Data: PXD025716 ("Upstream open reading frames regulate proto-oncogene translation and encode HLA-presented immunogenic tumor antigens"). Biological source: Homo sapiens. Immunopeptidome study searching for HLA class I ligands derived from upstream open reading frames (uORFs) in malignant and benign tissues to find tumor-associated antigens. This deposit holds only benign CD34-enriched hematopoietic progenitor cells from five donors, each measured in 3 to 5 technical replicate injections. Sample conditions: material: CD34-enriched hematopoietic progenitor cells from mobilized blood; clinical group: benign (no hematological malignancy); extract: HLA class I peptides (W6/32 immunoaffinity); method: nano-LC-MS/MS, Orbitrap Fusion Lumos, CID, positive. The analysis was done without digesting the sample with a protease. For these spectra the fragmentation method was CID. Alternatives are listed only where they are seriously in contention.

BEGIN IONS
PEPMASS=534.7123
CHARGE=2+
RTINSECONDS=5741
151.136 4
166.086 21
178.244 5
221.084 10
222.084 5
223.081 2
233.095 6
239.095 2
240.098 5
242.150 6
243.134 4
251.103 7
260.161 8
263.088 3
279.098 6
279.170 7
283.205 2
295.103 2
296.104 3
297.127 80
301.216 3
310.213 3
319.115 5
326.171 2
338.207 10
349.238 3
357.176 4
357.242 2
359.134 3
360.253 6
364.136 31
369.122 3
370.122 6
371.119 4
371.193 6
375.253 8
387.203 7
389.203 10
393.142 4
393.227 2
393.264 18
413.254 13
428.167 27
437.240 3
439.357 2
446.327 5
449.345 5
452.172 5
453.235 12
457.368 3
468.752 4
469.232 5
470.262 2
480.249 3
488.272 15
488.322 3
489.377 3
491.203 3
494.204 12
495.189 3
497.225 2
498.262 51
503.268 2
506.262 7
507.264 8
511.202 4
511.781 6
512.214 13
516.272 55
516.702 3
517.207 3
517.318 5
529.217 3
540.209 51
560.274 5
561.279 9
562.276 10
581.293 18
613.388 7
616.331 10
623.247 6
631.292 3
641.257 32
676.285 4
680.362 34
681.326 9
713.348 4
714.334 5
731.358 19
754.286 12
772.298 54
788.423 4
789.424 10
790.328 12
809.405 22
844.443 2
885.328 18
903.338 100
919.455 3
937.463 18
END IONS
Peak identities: 903.338 is b8, 297.127 is y2, 772.298 is b7, 540.209 is b5, 641.257 is b6, 364.136 is internal TMM, 428.167 is y3, 166.086 is y1, 885.328 is b8-H2O, 512.214 is a5, 790.328 is y7, 754.286 is b7-H2O, 251.103 is a2, 279.098 is b2, 623.247 is b6-H2O, 233.095 is internal TM, 393.142 is b4, 676.285 is y5, 511.202 is y4-H2O, 529.217 is y4, 263.088 is internal MM
Call: DYGGFTMMF
Conf.: 0.99
Lower-ranked matches: none
Theoretical neutral mass: 1067.4092 Da | Share of listed intensity explained: 45% | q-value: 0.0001 | Protein match: Heterogeneous nuclear ribonucleoprotein K (HNRNPK, P61978) | Measured neutral mass: 1067.410 Da